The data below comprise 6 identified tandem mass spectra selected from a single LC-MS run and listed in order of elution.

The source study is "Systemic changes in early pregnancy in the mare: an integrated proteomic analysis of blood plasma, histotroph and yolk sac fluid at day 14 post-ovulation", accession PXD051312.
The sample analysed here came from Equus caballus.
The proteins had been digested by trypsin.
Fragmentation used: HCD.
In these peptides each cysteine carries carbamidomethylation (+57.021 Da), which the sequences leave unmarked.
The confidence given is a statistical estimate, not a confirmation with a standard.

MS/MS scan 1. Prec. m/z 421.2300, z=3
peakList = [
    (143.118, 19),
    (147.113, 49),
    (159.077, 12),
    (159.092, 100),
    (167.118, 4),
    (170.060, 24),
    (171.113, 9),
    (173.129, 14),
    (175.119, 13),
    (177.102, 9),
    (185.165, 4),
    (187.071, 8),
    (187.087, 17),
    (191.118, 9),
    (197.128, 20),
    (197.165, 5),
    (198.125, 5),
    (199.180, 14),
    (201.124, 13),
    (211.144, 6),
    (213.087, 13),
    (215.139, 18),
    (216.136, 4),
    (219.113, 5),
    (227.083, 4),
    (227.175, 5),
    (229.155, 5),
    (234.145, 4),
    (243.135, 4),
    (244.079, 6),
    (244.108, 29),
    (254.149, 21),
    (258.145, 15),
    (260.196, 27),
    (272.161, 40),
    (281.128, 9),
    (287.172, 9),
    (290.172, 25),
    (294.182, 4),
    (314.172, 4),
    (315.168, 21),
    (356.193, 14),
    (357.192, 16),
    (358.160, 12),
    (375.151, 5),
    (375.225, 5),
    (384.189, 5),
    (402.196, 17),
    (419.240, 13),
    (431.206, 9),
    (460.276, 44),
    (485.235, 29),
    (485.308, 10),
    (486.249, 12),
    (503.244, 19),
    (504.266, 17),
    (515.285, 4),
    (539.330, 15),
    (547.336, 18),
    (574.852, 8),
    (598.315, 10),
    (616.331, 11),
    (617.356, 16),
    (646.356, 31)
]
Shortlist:
1) KSLEGELEDLK picked at isotope +1	99%
Assigned peaks: 147.113 y1, 198.125 b2-18, 216.136 b2, 258.145 b5^2, 260.196 y2, 375.225 y3, 486.249 y4-18, 504.266 y4, 515.285 b5, 617.356 y5

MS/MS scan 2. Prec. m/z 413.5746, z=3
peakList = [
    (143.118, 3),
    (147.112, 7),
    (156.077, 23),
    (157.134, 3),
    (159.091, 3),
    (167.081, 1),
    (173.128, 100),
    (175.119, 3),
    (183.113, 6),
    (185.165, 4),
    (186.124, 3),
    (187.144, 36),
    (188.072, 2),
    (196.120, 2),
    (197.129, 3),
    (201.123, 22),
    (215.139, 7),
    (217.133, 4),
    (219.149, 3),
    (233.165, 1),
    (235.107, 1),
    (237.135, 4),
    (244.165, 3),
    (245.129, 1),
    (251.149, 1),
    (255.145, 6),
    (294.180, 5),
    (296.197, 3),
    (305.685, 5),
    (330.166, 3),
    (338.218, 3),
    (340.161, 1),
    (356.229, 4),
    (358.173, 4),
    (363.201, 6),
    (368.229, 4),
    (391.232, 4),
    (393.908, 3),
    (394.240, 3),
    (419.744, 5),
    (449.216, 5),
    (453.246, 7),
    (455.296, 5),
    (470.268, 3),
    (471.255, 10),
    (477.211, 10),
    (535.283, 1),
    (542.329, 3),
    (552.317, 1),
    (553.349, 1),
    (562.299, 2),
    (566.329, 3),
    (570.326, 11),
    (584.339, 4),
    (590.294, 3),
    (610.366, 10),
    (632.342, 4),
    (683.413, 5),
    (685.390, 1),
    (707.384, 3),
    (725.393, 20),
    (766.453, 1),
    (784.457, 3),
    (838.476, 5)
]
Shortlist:
1) SLVTLDGGKLVH	99%
Assigned peaks: 156.077 y1, 173.128 a2, 183.113 b2-18, 186.124 internal GK, 187.144 internal TL-28, 197.129 internal TL-18, 201.123 b2, 215.139 internal TL, 237.135 y2-18, 255.145 y2, 305.685 y6^2, 330.166 internal TLD, 356.229 internal GGKL, 358.173 internal DGGK, 363.201 y7^2, 368.229 y3, 419.744 y8^2, 470.268 y9^2, 542.329 b11^2, 553.349 y5, 610.366 y6, 707.384 y7-18, 725.393 y7, 838.476 y8

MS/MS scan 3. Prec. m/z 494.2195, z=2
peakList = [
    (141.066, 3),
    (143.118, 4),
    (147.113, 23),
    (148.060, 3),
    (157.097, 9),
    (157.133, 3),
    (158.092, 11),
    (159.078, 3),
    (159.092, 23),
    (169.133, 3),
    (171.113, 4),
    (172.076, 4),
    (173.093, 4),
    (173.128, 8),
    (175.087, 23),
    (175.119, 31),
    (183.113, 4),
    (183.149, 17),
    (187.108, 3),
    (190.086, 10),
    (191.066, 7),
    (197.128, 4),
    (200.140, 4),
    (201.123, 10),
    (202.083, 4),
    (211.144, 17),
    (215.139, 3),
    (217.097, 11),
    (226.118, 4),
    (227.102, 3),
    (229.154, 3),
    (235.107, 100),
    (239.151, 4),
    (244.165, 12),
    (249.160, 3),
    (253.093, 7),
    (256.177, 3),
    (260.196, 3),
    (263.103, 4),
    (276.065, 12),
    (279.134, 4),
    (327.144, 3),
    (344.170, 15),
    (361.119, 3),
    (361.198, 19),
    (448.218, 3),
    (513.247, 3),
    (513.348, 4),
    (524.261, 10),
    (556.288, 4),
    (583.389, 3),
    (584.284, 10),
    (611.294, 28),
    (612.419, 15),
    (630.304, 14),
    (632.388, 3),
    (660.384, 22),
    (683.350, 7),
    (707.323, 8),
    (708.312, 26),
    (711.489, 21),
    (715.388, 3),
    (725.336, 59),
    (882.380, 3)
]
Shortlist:
1) DFNSYWR	99%
Assigned peaks: 158.092 y1-17, 159.092 immonium W, 175.119 y1, 202.083 internal NS, 235.107 a2, 263.103 b2, 344.170 y2-17, 361.198 y2, 524.261 y3, 611.294 y4, 707.323 y5-18, 708.312 y5-17, 725.336 y5

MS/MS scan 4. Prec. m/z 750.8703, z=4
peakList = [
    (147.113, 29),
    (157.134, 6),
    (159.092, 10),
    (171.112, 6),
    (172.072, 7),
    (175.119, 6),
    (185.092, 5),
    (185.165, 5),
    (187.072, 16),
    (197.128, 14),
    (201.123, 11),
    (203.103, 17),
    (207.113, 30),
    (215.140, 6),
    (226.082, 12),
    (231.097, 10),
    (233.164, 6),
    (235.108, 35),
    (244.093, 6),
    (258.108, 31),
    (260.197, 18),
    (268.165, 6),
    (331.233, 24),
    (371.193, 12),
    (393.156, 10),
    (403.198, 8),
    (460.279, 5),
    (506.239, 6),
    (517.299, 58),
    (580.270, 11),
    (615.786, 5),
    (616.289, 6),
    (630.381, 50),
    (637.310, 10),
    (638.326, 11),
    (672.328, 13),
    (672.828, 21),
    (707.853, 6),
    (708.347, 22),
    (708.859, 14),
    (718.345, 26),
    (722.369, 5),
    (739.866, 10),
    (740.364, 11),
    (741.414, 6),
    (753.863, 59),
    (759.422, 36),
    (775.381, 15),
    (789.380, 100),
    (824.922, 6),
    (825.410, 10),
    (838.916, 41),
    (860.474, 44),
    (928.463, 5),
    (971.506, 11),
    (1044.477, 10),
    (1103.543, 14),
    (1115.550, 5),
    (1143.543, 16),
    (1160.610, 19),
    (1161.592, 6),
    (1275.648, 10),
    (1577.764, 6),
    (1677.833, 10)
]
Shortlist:
1) YALSVGYRHIDCAAVYGNETEIGEALK picked at isotope +1	99%
Assigned peaks: 147.113 y1, 171.112 internal AV, 172.072 internal GN, 187.072 internal GE, 201.123 internal LS, 203.103 internal ET-28, 207.113 a2, 226.082 internal NE-18, 231.097 internal ET, 235.108 b2, 244.093 internal NE, 258.108 internal GEA, 260.197 y2, 331.233 y3, 371.193 internal IGEA, 460.279 y4, 517.299 y5, 630.381 y6, 638.326 b11^2, 718.345 b12^2, 741.414 y7-18, 753.863 b13^2, 759.422 y7, 789.380 b14^2, 838.916 b15^2, 860.474 y8, 971.506 y9-18, 1103.543 y10, 1143.543 y11-17, 1160.610 b10, 1275.648 b11, 1577.764 b14

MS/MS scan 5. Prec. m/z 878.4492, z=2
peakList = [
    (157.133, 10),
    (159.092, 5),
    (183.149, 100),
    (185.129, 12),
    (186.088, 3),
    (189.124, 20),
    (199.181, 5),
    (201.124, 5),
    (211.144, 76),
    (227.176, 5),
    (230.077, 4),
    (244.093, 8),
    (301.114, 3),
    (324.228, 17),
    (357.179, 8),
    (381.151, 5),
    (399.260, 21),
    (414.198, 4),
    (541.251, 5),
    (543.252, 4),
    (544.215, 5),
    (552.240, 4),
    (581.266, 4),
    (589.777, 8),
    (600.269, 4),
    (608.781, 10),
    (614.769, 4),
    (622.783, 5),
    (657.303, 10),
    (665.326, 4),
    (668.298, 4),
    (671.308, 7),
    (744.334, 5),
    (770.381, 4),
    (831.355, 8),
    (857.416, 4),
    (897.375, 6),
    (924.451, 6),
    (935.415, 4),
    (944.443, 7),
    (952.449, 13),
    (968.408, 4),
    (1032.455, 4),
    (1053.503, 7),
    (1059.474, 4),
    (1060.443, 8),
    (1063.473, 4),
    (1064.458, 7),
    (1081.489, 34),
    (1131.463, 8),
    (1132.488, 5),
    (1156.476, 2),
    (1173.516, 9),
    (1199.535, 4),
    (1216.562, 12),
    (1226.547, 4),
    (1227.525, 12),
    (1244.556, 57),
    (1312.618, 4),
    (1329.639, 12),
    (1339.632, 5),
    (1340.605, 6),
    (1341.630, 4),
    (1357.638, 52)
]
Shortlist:
1) IANDSSLNHEYLPILG	90%
Assigned peaks: 157.133 a2, 185.129 b2, 189.124 y2, 301.114 internal AND, 324.228 internal LPI, 381.151 internal NHE, 399.260 y4, 414.198 b4, 541.251 b10^2, 544.215 internal NHEY, 622.783 b11^2, 924.451 a9, 935.415 b9-17, 952.449 b9, 1053.503 a10, 1063.473 b10-18, 1064.458 b10-17, 1081.489 b10, 1216.562 a11, 1226.547 b11-18, 1227.525 b11-17, 1244.556 b11, 1329.639 a12, 1339.632 b12-18, 1340.605 b12-17, 1357.638 b12

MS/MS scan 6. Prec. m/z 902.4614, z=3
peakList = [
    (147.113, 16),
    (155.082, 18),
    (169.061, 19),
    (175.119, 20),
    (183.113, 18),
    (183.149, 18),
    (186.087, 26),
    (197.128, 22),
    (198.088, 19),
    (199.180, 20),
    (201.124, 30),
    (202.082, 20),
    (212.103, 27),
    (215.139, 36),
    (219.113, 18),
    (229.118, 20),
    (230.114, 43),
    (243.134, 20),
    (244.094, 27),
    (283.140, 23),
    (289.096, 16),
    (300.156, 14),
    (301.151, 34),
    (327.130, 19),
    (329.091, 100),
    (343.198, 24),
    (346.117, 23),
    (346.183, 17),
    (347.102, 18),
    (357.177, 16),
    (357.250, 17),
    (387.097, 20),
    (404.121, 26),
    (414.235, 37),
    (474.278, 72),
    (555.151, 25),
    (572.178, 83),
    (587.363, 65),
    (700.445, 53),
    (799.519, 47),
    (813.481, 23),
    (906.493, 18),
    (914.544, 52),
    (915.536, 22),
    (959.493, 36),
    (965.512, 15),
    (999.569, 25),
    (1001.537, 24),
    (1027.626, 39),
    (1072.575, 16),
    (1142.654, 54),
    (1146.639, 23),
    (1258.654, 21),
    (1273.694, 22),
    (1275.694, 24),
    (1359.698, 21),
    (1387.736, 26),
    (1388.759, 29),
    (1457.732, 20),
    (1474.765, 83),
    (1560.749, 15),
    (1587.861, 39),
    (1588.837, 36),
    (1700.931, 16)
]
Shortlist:
1) EGCQDIATQLISNMDIDVILGGGRK picked at isotope +2	90%
Assigned peaks: 147.113 y1, 169.061 b2-18, 183.113 internal IS-18, 201.124 internal IS, 202.082 internal SN, 212.103 internal TQ-18, 229.118 internal DI, 230.114 internal TQ, 244.094 internal QD, 283.140 internal ATQ-18, 289.096 internal CQ, 300.156 internal DIA, 301.151 internal ATQ, 329.091 b3-18, 343.198 internal TQL, 346.117 internal GCQ, 347.102 b3, 357.177 internal QDI, 404.121 internal CQD, 414.235 internal IATQ, 474.278 y5, 572.178 b5-18, 587.363 y6, 700.445 y7, 799.519 y8, 906.493 y17-17^2, 914.544 y9, 1027.626 y10, 1142.654 y11, 1273.694 y12, 1387.736 y13, 1457.732 y14-17, 1474.765 y14, 1587.861 y15, 1700.931 y16